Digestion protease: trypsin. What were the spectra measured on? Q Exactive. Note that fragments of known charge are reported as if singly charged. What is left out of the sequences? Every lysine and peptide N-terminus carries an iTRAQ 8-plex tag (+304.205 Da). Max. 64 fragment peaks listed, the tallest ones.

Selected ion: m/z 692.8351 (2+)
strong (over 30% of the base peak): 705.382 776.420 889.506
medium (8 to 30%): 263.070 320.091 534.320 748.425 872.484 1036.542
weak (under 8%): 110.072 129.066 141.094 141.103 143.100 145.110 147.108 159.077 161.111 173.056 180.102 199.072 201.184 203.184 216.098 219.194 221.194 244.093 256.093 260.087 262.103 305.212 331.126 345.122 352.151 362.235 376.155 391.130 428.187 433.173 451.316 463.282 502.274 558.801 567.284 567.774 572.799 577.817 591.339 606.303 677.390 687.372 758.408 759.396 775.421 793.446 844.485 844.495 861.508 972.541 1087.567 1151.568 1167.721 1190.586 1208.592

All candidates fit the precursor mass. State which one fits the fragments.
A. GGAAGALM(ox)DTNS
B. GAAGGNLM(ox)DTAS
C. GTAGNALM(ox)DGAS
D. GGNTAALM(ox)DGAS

Best fit: C
Matching b and y ions: 1 for A, 2 for B, 10 for C and 7 for D.

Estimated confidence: 0.99
Fragment matches:
ion	m/z
b6	776.420
b7	889.506
b5	705.382
internal M(ox)D	263.070
internal M(ox)DG	320.091
b8	1036.542
a6	748.425
b7-NH3	872.484
b3	534.320
internal DGA	244.093
a7	861.508
internal DG	173.056
b2	463.282
internal LM(ox)D	376.155
b9-CH4SO	1087.567
y3-H2O	216.098
b1	362.235
internal M(ox)DGA	391.130
b4	591.339
intact tag	305.212
y4-H2O	331.126
b8-CH4SO	972.541
b6-H2O	758.408
internal LM(ox)DG	433.173
b10-H2O	1190.586
b6-NH3	759.396
y2-H2O	159.077
b9	1151.568
b10	1208.592
a5	677.390
internal AG	129.066
b5-H2O	687.372